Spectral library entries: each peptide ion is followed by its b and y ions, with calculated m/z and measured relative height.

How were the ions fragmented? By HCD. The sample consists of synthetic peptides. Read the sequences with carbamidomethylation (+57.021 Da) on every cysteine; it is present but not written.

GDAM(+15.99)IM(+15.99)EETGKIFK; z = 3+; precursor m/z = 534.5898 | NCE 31
(147.113) 210 y1
(173.056) 290 b2
(244.093) 330 b3
(294.181) 200 y2
(296.694) 30 y5^2
(347.218) 130 y6^2
(391.128) 130 b4
(407.265) 150 y3
(411.740) 20 y7^2
(476.261) 70 y8^2
(504.212) 30 b5
(549.779) 680 y9^2
(592.382) 220 y5
(606.321) 1000 y10^2
(679.838) 470 y11^2
(693.429) 340 y6
(715.357) 340 y12^2
(728.328) 70 b13^2
(822.472) 170 y7
(951.515) 290 y8
(1098.550) 120 y9
(1211.634) 70 y10

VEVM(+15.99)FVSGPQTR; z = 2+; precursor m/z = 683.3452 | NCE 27
(175.119) 30 y1
(229.118) 420 b2
(276.167) 40 y2
(328.187) 180 b3
(475.222) 150 b4
(501.278) 120 y4
(519.755) 110 y9^2
(558.299) 430 y5
(569.290) 310 y10^2
(622.291) 180 b5
(633.811) 20 y11^2
(645.331) 1000 y6
(721.359) 90 b6
(744.400) 490 y7
(808.391) 30 b7
(865.412) 10 b8
(891.468) 680 y8
(1038.504) 280 y9
(1137.572) 110 y10

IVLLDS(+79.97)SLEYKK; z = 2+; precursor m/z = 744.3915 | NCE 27
(147.113) 90 y1
(213.160) 1000 b2
(275.208) 80 y2
(326.244) 580 b3
(438.271) 120 y3
(439.328) 50 b4
(525.231) 40 y8^2
(554.355) 70 b5
(567.314) 80 y4
(581.773) 160 y9^2
(638.315) 860 y10^2
(680.398) 130 y5
(687.849) 200 y11^2
(934.428) 170 y7
(1049.455) 460 y8
(1162.539) 430 y9
(1275.623) 540 y10
(1374.692) 30 y11

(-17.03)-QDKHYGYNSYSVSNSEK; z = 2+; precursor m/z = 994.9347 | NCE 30
(147.113) 280 y1
(276.155) 180 y2
(363.187) 410 y3
(477.230) 270 y4
(492.220) 230 b4
(564.262) 1000 y5
(655.283) 840 b5
(663.331) 320 y6
(712.305) 360 b6
(750.363) 450 y7
(817.858) 950 y14^2
(857.361) 110 b15^2
(875.368) 270 b7
(881.905) 410 y15^2
(921.882) 90 b16^2
(989.411) 230 b8
(1000.458) 330 y9
(1076.443) 130 b9
(1114.501) 430 y10
(1239.506) 220 b10
(1277.564) 390 y11
(1326.539) 140 b11
(1334.586) 780 y12
(1425.607) 290 b12
(1497.649) 630 y13
(1512.639) 130 b13
(1626.682) 90 b14

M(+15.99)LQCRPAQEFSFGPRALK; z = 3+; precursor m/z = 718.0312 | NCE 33
(147.113) 730 y1
(260.197) 90 y2
(261.127) 270 b2
(321.208) 130 y6^2
(389.185) 110 b3
(501.236) 240 b8^2
(511.793) 120 y9^2
(565.758) 310 b9^2
(584.388) 260 y5
(641.409) 640 y6
(705.317) 230 b5
(788.478) 570 y7
(875.510) 940 y8
(882.454) 970 y15^2
(946.483) 1000 y16^2
(1003.025) 400 y17^2
(1022.578) 540 y9
(1130.508) 130 b9
(1151.621) 390 y10